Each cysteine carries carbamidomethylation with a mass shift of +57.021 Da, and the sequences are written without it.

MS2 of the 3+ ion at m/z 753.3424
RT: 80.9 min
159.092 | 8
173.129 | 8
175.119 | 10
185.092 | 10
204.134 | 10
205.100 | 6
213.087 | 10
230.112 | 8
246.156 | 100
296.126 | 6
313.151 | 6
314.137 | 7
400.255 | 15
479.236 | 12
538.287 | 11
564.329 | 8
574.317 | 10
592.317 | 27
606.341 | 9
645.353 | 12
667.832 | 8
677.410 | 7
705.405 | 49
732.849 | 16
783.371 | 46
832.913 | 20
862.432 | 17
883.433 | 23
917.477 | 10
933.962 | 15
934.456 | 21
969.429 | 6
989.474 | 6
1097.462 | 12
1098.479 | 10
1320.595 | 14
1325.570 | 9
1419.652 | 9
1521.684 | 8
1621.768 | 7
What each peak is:
204.134 → y2
400.255 → y4
574.317 → y6
645.353 → y7
1097.462 → b8
1325.570 → b10
159.092 → immonium W
Candidates, best first: {"WFDREYAELDCQASSPVGK": "90%"}
Modified residues: only the fixed ones
Molecular formula: C99H144N26O33S
Protein: Uncharacterized protein (Rmet_2632, Q1LK17)
Species: Cupriavidus metallidurans
Neutral mass: 2257.005 Da
Residues whose order the peaks leave open: W1-E8, L9-D10, C11-Q12, P16-V17, G18-K19
Probable co-eluting peptide: VNAGHLIPDTQTTVTMEEGRPAYVADAR (4+, m/z 753.88): y1 175.119, y2 246.156, b5 479.236, b6 592.317, b7 705.405, y8 862.432, b9 917.477

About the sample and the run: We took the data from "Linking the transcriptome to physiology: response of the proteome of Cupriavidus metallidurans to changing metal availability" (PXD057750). Sampled organism(s): Cupriavidus metallidurans CH34. Conditions of this sample: medium: Tris-buffered mineral salt medium with sodium gluconate. The proteins underwent trypsin digestion. Acquisition details: instrument Orbitrap Exploris 480, fragmentation HCD.